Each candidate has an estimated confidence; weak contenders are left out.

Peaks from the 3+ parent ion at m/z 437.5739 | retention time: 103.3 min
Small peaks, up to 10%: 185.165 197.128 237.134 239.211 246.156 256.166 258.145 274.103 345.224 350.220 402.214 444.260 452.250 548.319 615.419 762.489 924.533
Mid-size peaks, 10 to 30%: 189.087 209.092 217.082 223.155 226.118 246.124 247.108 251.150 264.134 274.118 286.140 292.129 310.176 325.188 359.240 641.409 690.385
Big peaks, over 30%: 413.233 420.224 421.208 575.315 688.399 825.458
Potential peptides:
#1 TDGLVHISEIAR (0.99)
Mods: none
Molecular formula: C56H95N17O19
Error: +0.7 ppm
Explained intensity: 37%
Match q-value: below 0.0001
Protein: Polyribonucleotide nucleotidyltransferase (pnp, Q8KBY3)
Position in protein: 663-674
Taxon: Chlorobaculum tepidum
Order taken from the database: T1-D2, S8-E9, A11-R12
Peak labels: y5 at 575.315, y6 at 688.399, y7 at 825.458, y7 2+ at 413.233, b2 at 217.082, a2 at 189.087, internal DGL at 286.140, y3 at 359.240, y2 at 246.156, internal LVH at 350.220, y8 at 924.533, b3 at 274.103

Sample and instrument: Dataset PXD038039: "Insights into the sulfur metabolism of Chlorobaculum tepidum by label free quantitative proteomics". This one is from Chlorobaculum tepidum TLS. Sample conditions: material: whole cell lysate; time: 40 hours post incubation. The protease used was trypsin. Fragmentation = HCD.